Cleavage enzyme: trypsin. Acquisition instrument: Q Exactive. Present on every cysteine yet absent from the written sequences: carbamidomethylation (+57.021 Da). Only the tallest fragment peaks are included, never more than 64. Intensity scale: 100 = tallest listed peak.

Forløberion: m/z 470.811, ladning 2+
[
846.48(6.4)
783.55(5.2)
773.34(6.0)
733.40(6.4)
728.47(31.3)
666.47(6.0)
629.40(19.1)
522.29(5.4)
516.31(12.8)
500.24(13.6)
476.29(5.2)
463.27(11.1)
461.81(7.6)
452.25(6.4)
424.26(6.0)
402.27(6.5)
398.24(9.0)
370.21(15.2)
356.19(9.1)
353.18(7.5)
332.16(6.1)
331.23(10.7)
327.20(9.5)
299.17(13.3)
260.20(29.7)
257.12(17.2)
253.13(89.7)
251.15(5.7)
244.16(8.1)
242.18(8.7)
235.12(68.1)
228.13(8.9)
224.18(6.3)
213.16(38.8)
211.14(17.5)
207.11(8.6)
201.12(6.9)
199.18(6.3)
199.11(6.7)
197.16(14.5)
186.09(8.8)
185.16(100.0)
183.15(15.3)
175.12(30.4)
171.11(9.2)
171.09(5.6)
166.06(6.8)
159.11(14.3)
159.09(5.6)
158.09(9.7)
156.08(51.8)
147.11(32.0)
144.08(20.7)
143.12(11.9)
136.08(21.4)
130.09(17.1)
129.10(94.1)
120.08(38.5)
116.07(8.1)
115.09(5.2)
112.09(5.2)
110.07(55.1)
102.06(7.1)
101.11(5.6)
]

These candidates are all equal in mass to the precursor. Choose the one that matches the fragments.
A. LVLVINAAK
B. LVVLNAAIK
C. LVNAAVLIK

Answer B: LVVLNAAIK.

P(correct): 0.99
Peaks accounted for:
147.11 y1
260.20 y2
331.23 y3
402.27 y4
516.31 y5
629.40 y6
728.47 y7
213.16 b2
129.10 y1-H2O
130.09 y1-NH3
242.18 y2-H2O
185.16 a2
461.81 prec-H2O^2
257.12 NAA internal
299.17 LNA internal
327.20 VLN internal
370.21 LNAA internal
398.24 VLNA internal
101.11 immonium K